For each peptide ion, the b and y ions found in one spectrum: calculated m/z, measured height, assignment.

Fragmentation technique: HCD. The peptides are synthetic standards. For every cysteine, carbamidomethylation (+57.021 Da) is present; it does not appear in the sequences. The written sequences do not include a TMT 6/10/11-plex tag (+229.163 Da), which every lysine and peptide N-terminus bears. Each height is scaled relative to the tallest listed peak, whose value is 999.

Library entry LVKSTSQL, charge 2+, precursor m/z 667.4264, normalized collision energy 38
132.102 30 [y1+]
260.160 60 [y2+]
343.254 999 [b1+]
347.193 40 [y3+]
442.323 549 [b2+]
443.810 360 [b4++]
494.334 559 [b5++]
535.272 10 [y5+]
537.850 669 [b6++]
601.879 809 [b7++]
799.581 60 [b3+]
886.613 30 [b4+]
892.530 220 [y6+]
987.660 30 [b5+]
991.599 250 [y7+]
1074.692 40 [b6+]

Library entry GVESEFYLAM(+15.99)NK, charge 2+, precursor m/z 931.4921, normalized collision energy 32
287.192 330 [b1+]
376.276 579 [y1+]
386.260 509 [b2+]
490.319 549 [y2+]
515.303 829 [b3+]
602.335 320 [b4+]
637.354 210 [y3+]
708.391 300 [y4+]
731.377 919 [b5+]
821.475 200 [y5+]
878.446 909 [b6+]
984.539 170 [y6+]
1041.509 999 [b7+]
1131.607 160 [y7+]
1154.593 859 [b8+]
1225.630 729 [b9+]
1260.650 50 [y8+]
1347.682 140 [y9+]
1372.666 70 [b10+]
1476.724 80 [y10+]
1486.708 60 [b11+]

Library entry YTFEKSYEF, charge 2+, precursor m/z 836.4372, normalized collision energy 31
393.234 300 [b1+]
494.281 170 [b2+]
564.329 240 [b5++]
607.845 300 [b6++]
641.350 100 [b3+]
689.376 430 [b7++]
753.898 999 [b8++]
770.392 240 [b4+]
902.482 200 [y5+]
1031.525 120 [y6+]
1127.650 20 [b5+]
1178.593 130 [y7+]
1214.682 10 [b6+]
1279.641 310 [y8+]

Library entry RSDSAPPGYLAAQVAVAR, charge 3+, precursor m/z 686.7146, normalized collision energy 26
175.119 80 [y1+]
246.156 80 [y2+]
294.669 390 [b3++]
322.198 30 [y6++]
338.185 50 [b4++]
345.224 70 [y3+]
357.716 10 [y7++]
373.703 190 [b5++]
393.235 20 [y8++]
416.262 190 [y4+]
422.230 589 [b6++]
449.777 60 [y9++]
470.756 140 [b7++]
499.267 190 [b8++]
515.330 200 [y5+]
531.309 10 [y10++]
580.799 629 [b9++]
588.330 40 [b3+]
608.346 40 [y12++]
637.341 999 [b10++]
643.389 250 [y6+]
656.872 819 [y13++]
672.859 849 [b11++]
675.362 40 [b4+]
708.378 370 [b12++]
714.426 450 [y7+]
746.399 350 [b5+]
772.407 250 [b13++]
785.463 559 [y8+]
821.941 120 [b14++]
857.460 100 [b15++]
898.547 140 [y9+]
906.994 30 [b16++]
942.512 20 [b17++]
997.526 30 [b8+]
1061.610 30 [y10+]
1118.632 60 [y11+]
1160.590 60 [b9+]
1215.684 120 [y12+]
1273.674 20 [b10+]
1312.737 30 [y13+]
1470.806 30 [y15+]

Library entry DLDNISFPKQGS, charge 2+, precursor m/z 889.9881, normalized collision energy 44
106.050 10 [y1+]
345.197 999 [b1+]
458.281 180 [b2+]
573.308 869 [b3+]
648.388 60 [y4+]
687.351 549 [b4+]
745.441 280 [y5+]
800.435 140 [b5+]
887.467 120 [b6+]
892.509 40 [y6+]
979.541 30 [y7+]
1034.536 20 [b7+]

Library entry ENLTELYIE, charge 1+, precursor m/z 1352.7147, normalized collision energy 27
359.213 40 [b1+]
473.256 50 [b2+]
586.340 140 [b3+]
687.387 140 [b4+]
816.430 519 [b5+]
929.514 809 [b6+]
1092.578 999 [b7+]
1205.661 769 [b8+]

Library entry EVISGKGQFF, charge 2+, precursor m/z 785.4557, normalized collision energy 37
166.086 20 [y1+]
313.155 40 [y2+]
359.213 999 [b1+]
458.281 819 [b2+]
536.842 210 [b6++]
565.353 170 [b7++]
571.365 480 [b3+]
629.382 619 [b8++]
658.397 220 [b4+]
702.916 210 [b9++]
715.419 90 [b5+]
855.493 80 [y5+]
912.514 210 [y6+]
999.546 400 [y7+]
1112.630 230 [y8+]
1129.698 10 [b7+]
1211.699 190 [y9+]

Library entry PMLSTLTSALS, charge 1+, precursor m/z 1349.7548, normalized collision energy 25
458.263 90 [b2+]
571.348 210 [b3+]
658.380 140 [b4+]
759.427 150 [b5+]
872.511 519 [b6+]
973.559 370 [b7+]
1060.591 320 [b8+]
1131.628 490 [b9+]
1244.712 999 [b10+]